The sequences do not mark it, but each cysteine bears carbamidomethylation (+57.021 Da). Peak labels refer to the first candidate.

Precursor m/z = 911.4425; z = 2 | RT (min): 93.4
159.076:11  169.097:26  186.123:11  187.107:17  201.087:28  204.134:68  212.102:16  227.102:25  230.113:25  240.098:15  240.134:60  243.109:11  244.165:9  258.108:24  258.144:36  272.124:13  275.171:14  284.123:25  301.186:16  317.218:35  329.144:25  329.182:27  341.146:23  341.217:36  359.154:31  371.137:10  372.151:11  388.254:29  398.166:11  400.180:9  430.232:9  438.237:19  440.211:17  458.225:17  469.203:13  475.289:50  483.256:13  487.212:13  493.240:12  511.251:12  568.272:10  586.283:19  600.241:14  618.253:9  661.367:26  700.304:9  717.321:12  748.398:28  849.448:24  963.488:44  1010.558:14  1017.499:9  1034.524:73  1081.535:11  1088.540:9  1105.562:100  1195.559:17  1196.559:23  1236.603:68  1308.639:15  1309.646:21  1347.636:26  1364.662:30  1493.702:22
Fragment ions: 204.134 = y2 +GK, 317.218 = y3 +L, 388.254 = y4 +A, 475.289 = y5 +S, 661.367 = y6 +W, 748.398 = y7 +S, 849.448 = y8 +T, 963.488 = y9 +N, 1034.524 = y10 +A, 1105.562 = y11 +A, 1236.603 = y12 +M, 1364.662 = y13 +Q, 1493.702 = y14 +E, 187.107 = b2 +VS, 258.144 = b3 +A, 329.182 = b4 +A, 458.225 = b5 +E, 586.283 = b6 +Q, 717.321 = b7 +M, 186.123 = y2-18, 1017.499 = y10-17, 1088.540 = y11-17, 1347.636 = y13-17, 169.097 = b2-18, 240.134 = b3-18, 440.211 = b5-18, 568.272 = b6-18, 301.186 = a4, 430.232 = a5, 159.076 = int(SA), 201.087 = int(AE), 230.113 = int(SAA), 240.098 = int(EQ-18), 258.108 = int(EQ), 272.124 = int(AAE), 329.144 = int(AEQ), 359.154 = int(SAAE), 400.180 = int(AAEQ)
Hits:
1) VSAAEQMAANTSWSALGK (very high)
Modified residues: none | Calculated mass: 1820.8727 Da | Error: -1.2 ppm | Backbone bonds with an ion: 15 of 17 | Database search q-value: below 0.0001 | From protein: Protein translocase subunit SecY (secY, Q5LW37) | Residues: 2-19 | Order not shown by the fragments: V1-S2, G17-K18
Probably mixed in: GGPEGLLDADTNLQYAGK/2 at m/z 909.95, with 212.102 = b3, 275.171 = y3, 341.146 = b4, 398.166 = b5, 438.237 = y4, 511.251 = b6, 1195.559 = y11, 1308.639 = y12

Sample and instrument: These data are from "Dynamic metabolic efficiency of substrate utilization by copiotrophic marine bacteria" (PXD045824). The study's record names Alteromonas macleodii and Ruegeria pomeroyi DSS-3. Sample conditions: strain: DSS-3; material: cells; medium: acetate. Digestion protease: trypsin. Instrument of acquisition: Orbitrap Fusion.